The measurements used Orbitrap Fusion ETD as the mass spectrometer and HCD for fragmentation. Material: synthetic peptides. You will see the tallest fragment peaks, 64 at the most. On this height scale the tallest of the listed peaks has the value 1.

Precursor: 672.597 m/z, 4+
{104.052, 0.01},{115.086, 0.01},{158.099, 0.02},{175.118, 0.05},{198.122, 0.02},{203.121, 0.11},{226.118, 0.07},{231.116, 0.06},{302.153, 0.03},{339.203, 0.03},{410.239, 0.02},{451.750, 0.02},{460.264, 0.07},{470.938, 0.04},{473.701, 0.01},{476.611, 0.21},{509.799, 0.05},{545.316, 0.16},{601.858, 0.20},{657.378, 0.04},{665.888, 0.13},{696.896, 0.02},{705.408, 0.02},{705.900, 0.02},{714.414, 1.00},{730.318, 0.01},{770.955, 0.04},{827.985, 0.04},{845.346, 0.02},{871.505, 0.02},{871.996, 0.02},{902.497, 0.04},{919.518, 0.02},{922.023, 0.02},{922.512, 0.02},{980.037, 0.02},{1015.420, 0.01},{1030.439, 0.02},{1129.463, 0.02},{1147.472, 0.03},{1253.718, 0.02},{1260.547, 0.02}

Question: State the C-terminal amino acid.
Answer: R, arginine.

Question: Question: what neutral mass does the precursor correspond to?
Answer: It is 2686.359 Da, since (m/z − 1.00728) × 4 gives that value.

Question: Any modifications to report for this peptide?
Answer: None.

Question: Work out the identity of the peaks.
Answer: y1 +R = 175.118, y8 = 919.518, y8(2+) = 460.264, y9(2+) +V = 509.799, y10(2+) +A = 545.316, y11(2+) +L = 601.858, y12(2+) +Q = 665.888, y13(2+) +P = 714.414, y13(3+) = 476.611, y14(2+) +L = 770.955, y15(2+) +N = 827.985, y17(2+) +TS = 922.023, b2 +MV = 231.116, b3 +A = 302.153, b7 = 730.318, b8 +D = 845.346, b11 +TSN = 1147.472, b12 +L = 1260.547, y8-NH3 = 902.497, y8-NH3(2+) = 451.750, y12-NH3(2+) = 657.378, y13-H2O(2+) = 705.408, y13-NH3(2+) = 705.900, b10-H2O = 1015.420, b11-H2O = 1129.463, a2 = 203.121, internal PQ-CO = 198.122, internal PQ = 226.118, internal LPQ = 339.203, internal PQLA = 410.239, immonium M = 104.052, y17(2+) M+1 = 922.512

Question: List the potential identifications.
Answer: MVAADNQDTSNLPQLAVPAPRVSHR (confidence 99%)

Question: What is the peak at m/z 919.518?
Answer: mz=919.518; ion=y8; description=the last 8 residues (PAPRVSHR), charge 1+

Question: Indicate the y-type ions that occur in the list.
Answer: y1, y8, y9, y10, y11, y12, y13, y14, y15 and y17.

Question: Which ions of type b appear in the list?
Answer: b2, b3, b7, b8, b11 and b12.